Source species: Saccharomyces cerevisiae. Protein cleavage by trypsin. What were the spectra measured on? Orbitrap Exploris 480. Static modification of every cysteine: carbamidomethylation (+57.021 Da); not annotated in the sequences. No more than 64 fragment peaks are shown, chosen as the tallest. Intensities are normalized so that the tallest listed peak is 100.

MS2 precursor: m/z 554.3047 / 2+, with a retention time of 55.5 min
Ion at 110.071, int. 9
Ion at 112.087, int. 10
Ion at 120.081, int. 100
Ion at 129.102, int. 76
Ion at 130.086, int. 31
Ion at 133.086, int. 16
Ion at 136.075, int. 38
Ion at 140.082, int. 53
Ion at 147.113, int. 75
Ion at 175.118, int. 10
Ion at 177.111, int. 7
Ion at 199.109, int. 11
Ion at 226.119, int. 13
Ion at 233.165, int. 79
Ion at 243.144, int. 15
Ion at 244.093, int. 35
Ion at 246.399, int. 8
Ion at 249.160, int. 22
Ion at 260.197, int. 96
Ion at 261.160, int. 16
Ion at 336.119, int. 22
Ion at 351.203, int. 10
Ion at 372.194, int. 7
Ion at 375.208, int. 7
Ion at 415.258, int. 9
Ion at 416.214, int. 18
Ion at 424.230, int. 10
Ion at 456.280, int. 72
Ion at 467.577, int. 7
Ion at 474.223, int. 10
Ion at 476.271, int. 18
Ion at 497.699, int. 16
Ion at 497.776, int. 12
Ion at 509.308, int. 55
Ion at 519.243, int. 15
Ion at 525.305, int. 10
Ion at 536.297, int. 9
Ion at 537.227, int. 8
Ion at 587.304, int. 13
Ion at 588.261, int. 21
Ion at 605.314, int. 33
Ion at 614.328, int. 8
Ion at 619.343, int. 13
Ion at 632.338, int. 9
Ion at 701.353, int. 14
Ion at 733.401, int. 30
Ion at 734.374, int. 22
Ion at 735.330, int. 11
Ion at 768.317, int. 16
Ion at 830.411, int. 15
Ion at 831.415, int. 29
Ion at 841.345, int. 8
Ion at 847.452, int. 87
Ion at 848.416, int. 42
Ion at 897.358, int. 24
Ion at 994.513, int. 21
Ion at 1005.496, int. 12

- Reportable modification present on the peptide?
  No reportable modification.

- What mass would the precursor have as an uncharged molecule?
  It is 1106.595 Da, since (m/z − 1.00728) × 2 gives that value.

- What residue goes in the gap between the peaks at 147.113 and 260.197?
  The difference is 113.084, which corresponds to leucine or isoleucine (L/I), residue mass 113.084.

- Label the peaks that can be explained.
  y1+ +K	147.113
y2+ +I	260.197
y4+ +TD	476.271
y5+ +E	605.314
y7+ +NK	847.452
y7++	424.230
y8+ +F	994.513
b2+ +LF	261.160
b5+ +NKE	632.338
b7+ +TD	848.416
y1-H2O+	129.102
y1-NH3+	130.086
y5-H2O+	587.304
b4-H2O++	243.144
b5-H2O+	614.328
b7-H2O+	830.411
a2+	233.165
KETD internal	474.223
immonium F	120.081

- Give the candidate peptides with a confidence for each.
  LFNKETDIK - 99%

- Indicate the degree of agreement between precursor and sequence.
  Calculation gives m/z 554.3059, hence an error of -2.1 ppm.

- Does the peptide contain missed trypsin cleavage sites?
  No cut occurred after K4, so the count is 1.

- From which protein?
  Mitochondrial inner membrane m-AAA protease component YTA10 (AFG3, P39925), residues 276 to 284.

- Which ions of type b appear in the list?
  b2, b5 and b7.